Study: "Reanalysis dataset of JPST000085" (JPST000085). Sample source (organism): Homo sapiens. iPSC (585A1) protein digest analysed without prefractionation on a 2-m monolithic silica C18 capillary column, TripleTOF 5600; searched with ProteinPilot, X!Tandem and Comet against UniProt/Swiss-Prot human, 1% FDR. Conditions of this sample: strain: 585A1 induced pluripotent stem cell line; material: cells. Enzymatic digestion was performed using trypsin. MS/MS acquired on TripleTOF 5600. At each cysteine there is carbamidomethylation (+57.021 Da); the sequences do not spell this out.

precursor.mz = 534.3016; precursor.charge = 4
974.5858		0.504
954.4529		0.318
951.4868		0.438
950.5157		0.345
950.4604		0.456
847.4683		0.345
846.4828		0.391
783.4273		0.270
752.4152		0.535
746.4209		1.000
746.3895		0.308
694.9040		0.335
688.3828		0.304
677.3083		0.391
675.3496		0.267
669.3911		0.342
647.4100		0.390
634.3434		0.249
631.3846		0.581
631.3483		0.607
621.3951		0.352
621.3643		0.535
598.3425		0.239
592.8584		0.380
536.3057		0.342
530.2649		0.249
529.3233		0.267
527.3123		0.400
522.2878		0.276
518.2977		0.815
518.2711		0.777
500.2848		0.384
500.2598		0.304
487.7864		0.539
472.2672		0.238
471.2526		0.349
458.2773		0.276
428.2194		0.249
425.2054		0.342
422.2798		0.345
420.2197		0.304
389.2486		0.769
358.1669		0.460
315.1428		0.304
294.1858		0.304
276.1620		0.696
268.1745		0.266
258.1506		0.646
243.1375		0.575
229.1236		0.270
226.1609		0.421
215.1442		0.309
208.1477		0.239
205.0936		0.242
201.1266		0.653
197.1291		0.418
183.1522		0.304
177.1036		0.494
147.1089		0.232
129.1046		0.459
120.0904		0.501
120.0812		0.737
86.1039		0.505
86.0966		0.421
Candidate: KPPVKPPTEPIGFDLEIEK
How sure: fairly confident, 90%
Chemical formula: C100H160N22O29
Calculated mass: 2133.1722 Da
Intensity explained: 23%
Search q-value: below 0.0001
From protein: Targeting protein for Xklp2 (TPX2, Q9ULW0)
Protein's organism: Homo sapiens
Order not fixed by the main ion series: K1-V4, K5-E9, L15-K19
Annotated peaks: 120.08 Imm-F, 487.79 b9^2, 621.36 b12^2, 752.42 b14^2, 974.59 b9, 86.10 Imm-L/I, 527.31 b10-H2O^2, 592.86 b11^2, 422.28 b4, 425.21 internal PPTE, 536.31 b10^2, 694.90 b13^2, 746.39 y6, 530.26 internal PIGFD, 208.15 b2-H2O